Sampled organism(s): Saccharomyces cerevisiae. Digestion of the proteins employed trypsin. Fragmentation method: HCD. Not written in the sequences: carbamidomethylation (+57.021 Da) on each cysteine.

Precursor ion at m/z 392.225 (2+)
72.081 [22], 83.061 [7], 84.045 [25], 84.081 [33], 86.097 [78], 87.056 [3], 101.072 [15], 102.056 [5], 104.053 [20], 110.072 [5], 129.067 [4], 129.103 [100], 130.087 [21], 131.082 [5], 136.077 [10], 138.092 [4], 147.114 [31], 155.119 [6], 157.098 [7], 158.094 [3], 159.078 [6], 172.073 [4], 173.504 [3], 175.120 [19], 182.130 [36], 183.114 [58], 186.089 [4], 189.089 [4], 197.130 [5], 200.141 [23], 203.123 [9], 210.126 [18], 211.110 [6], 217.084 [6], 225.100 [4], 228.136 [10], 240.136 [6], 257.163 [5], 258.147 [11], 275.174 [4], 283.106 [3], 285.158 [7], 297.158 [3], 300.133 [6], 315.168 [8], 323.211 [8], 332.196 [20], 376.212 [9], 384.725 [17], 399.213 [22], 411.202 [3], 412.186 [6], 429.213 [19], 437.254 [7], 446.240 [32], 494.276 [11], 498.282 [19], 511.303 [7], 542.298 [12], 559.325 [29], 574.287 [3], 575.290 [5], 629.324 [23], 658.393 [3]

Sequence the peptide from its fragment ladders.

Given a precursor m/z of 392.225 and a charge of 2+, the neutral mass equals 782.435 Da.

y-ion series, C-terminus onward, starting at 19.018 (water plus a proton):
y1 147.114: +128.096 = K
y2 275.174: +128.060 = Q
y3 332.196: +57.022 = G
y4 446.240: +114.044 = N
y5 559.325: +113.085 = L/I
Final y -> MH+: 224.12 = an unresolved gap

Result: <224.12>LNGQK, incomplete where a mass is shown. L stands for leucine or isoleucine, which have the same mass.

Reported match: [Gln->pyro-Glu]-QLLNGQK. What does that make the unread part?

[Gln->pyro-Glu]-QL weighs 224.116, for the gap of 224.12.
Calculated mass 782.429 Da; observed 782.435 Da.

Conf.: almost certain
Fragment assignments:
84.045	a1
84.081	imm. K-NH3
86.097	imm. L/I
87.056	imm. N
101.072	imm. Q
129.103	y1-H2O
130.087	y1-NH3
147.114	y1
197.130	a2
257.163	y2-H2O
258.147	y2-NH3
275.174	y2
285.158	int. LNG
300.133	int. NGQ
315.168	y3-NH3
332.196	y3
429.213	y4-NH3
446.240	y4
542.298	y5-NH3
559.325	y5